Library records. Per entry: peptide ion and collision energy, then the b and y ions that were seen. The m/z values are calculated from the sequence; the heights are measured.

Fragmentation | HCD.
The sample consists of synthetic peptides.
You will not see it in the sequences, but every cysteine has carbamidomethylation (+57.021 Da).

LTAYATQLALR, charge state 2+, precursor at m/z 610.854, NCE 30
175.119 (36) = y1
215.139 (81) = b2
286.176 (11) = b3
288.203 (16) = y2
359.240 (18) = y3
472.324 (17) = y4
503.788 (9) = y9++
554.311 (17) = y10++
600.383 (24) = y5
701.430 (70) = y6
749.383 (12) = b7
772.468 (100) = y7
935.531 (67) = y8
1006.568 (82) = y9
1107.616 (19) = y10

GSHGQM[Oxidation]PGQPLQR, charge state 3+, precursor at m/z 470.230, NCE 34
145.061 (1) = b2
175.119 (11) = y1
234.104 (1) = b5++
257.161 (15) = y4++
282.120 (3) = b3
303.178 (6) = y2
307.621 (5) = b6++
339.141 (2) = b4
356.148 (4) = b7++
384.658 (11) = b8++
398.227 (3) = y7++
416.262 (8) = y3
448.688 (4) = b9++
467.200 (12) = b5
513.314 (100) = y4
614.235 (28) = b6
641.373 (11) = y5
698.394 (7) = y6
768.309 (5) = b8
795.447 (14) = y7

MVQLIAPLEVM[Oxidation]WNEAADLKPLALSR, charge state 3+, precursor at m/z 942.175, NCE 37
175.119 (14) = y1
231.116 (21) = b2
262.151 (6) = y2
359.175 (100) = b3
375.235 (6) = y3
446.272 (6) = y4
472.259 (30) = b4
656.409 (79) = y6
784.504 (13) = y7
897.588 (39) = y8
1012.615 (13) = y9
1083.652 (21) = y10
1085.058 (3) = b19++
1154.689 (23) = y11
1283.732 (20) = y12
1297.704 (4) = y23++
1397.775 (22) = y13
1583.854 (15) = y14

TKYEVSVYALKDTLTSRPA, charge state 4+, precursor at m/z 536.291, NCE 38
187.108 (38) = y2
215.624 (1) = y4++
230.150 (15) = b2
261.632 (1) = b4++
266.148 (6) = y5++
343.209 (7) = y3
354.682 (3) = b6++
393.213 (9) = b3
430.241 (44) = y4
494.775 (26) = y9++
521.266 (1) = b9++
522.256 (11) = b4
531.289 (100) = y5
551.317 (14) = y10++
586.835 (17) = y11++
621.324 (8) = b5
644.373 (15) = y6
668.367 (31) = y12++
699.369 (3) = b12++
708.356 (17) = b6
717.901 (4) = y13++
745.420 (28) = y7
749.893 (2) = b13++
761.417 (4) = y14++
807.425 (8) = b7
860.447 (52) = y8
988.542 (19) = y9
1041.525 (2) = b9
1101.626 (6) = y10
1154.609 (2) = b10
1172.663 (3) = y11

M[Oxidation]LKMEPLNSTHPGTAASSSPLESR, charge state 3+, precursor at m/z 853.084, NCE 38
175.119 (19) = y1
195.114 (5) = b3++
261.127 (12) = b2
262.151 (34) = y2
391.194 (6) = y3
520.262 (8) = b4
601.330 (14) = y5
630.315 (7) = y13++
649.305 (8) = b5
688.362 (7) = y6
775.394 (12) = y7
862.427 (22) = y8
933.464 (17) = y9
954.974 (5) = y19++
1004.501 (13) = y10
1105.548 (12) = y11
1162.570 (18) = y12
1259.623 (100) = y13

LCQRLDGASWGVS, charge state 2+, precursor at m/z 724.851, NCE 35
205.118 (28) = y2
262.140 (3) = y3
274.122 (49) = b2
402.181 (3) = b3
422.211 (5) = b7++
448.219 (5) = y4
457.729 (6) = b8++
501.245 (2) = b9++
535.251 (4) = y5
558.282 (30) = b4
594.285 (3) = b10++
606.288 (5) = y6
622.796 (5) = b11++
671.366 (8) = b5
786.393 (93) = b6
843.414 (34) = b7
914.451 (59) = b8
1001.483 (85) = b9
1047.522 (4) = y10
1175.580 (5) = y11
1187.563 (15) = b10
1244.584 (100) = b11